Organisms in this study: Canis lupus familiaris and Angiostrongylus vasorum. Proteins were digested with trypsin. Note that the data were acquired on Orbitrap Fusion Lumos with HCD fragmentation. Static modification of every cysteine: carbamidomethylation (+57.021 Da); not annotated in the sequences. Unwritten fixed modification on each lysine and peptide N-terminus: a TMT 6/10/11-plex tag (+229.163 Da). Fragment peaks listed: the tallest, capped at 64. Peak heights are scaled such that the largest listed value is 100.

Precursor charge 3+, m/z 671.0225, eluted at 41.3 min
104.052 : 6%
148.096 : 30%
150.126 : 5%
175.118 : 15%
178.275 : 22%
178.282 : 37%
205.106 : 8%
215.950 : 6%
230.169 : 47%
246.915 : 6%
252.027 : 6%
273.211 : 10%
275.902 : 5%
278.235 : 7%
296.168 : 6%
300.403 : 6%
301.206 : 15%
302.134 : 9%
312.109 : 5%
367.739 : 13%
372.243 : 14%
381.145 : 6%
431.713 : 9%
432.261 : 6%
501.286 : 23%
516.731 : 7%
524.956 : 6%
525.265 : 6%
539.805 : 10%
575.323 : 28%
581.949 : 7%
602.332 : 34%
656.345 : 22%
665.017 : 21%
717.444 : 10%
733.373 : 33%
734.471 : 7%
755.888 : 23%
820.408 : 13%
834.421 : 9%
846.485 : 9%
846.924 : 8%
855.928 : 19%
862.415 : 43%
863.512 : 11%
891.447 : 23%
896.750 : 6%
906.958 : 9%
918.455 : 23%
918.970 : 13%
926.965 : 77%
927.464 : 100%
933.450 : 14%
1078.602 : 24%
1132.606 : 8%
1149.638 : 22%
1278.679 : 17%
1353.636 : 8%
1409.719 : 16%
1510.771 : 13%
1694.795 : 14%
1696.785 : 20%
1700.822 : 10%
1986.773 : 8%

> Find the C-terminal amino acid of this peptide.
It is arginine (R).

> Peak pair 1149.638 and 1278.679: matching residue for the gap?
The spacing comes out at 129.041. That corresponds to glutamate (E), residue mass 129.043.

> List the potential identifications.
1. AAETMEASQETKTR (99%)

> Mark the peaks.
175.118 y1+; 734.471 y4+; 367.739 y4++; 863.512 y5+; 432.261 y5++; 1078.602 y7+; 539.805 y7++; 1149.638 y8+; 575.323 y8++; 1278.679 y9+; 1409.719 y10+; 1510.771 y11+; 755.888 y11++; 820.408 y12++; 855.928 y13++; 301.206 b1+; 372.243 b2+; 501.286 b3+; 602.332 b4+; 733.373 b5+; 862.415 b6+; 933.450 b7+; 918.970 b13++; 717.444 y4-NH3+; 846.485 y5-NH3+; 1132.606 y8-NH3+; 846.924 y13-H2O++; 273.211 a1+; 834.421 a6+; 665.017 precursor-H2O+++; 302.134 int AET; 104.052 M immonium; 230.169 cleaved tag

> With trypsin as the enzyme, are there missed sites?
1 missed: after K12.

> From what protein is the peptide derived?
Hepatic triacylglycerol lipase (LIPC, A0A8C0TWC6, Canis lupus), residues 37 to 50.

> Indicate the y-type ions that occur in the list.
y1, y4, y5, y7, y8, y9, y10, y11, y12 and y13.